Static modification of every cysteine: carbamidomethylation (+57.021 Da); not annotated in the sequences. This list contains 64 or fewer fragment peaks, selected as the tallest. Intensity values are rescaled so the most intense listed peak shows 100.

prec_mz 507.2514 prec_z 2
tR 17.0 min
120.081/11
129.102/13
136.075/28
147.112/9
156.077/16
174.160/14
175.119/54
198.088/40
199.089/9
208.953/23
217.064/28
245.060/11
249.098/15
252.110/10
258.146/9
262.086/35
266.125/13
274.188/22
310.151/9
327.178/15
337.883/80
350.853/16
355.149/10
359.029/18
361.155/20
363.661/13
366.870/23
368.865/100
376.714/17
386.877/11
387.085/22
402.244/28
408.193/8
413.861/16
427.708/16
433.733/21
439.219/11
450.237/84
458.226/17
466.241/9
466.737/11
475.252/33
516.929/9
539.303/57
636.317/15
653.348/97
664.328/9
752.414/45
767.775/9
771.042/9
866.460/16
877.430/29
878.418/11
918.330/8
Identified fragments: 653.35 = y5+, 539.30 = y4+, 175.12 = y1+, 752.41 = y6+, 198.09 = b2-CH4SO+, 262.09 = b2+, 475.25 = p-CH4SO++, 402.24 = y3+, 274.19 = y2+, 433.73 = y7++, 361.16 = b3+, 376.71 = y6++, 866.46 = y7+, 636.32 = y5-NH3+, 327.18 = y5++, 245.06 = b2-NH3+
Ranking:
* M(ox)NVNHQVR 0.99
Modifications: oxidation on M1
Calculated mass: 1012.4872 Da
Error: +1.0 ppm
Explained intensity: 41%
Cleavages seen: 7 of 7
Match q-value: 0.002
Taxon: Echinicola pacifica
Precursor neutral mass: 1012.488 Da

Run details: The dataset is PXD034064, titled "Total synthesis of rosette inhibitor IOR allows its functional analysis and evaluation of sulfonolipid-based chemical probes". Proteins were subjected to digestion with trypsin.